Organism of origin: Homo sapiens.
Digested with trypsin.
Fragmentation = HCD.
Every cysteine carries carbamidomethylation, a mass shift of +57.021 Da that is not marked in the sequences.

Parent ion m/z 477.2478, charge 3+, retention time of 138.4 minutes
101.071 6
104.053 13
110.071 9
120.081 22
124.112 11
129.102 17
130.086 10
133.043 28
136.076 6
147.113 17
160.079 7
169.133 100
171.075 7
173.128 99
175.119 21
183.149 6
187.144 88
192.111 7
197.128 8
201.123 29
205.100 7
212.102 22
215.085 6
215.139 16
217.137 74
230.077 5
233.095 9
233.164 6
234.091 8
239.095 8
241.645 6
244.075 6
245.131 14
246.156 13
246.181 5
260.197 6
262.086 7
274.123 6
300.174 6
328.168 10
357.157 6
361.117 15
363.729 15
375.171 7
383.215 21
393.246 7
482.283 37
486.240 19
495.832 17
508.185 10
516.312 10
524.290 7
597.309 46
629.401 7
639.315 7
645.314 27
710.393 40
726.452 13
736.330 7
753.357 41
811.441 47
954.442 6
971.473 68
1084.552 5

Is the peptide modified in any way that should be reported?
No reportable modification.

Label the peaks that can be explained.
175.119 is y1, 246.156 is y2, 383.215 is y3, 192.111 is y3^2+, 482.283 is y4, 241.645 is y4^2+, 597.309 is y5, 710.393 is y6, 811.441 is y7, 971.473 is y8, 486.240 is y8^2+, 1084.552 is y9, 245.131 is b2, 954.442 is y8-NH3, 328.168 is b3-H2O, 217.137 is a2, 357.157 is internal-TIC-H2O, 375.171 is internal-TIC, 104.053 is imm(M), 110.071 is imm(H), 133.043 is imm(C(cam))

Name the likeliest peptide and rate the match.
IMTICTIDVHAR
Est. probability: 99%

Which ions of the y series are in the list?
y1, y2, y3, y4, y5, y6, y7, y8 and y9.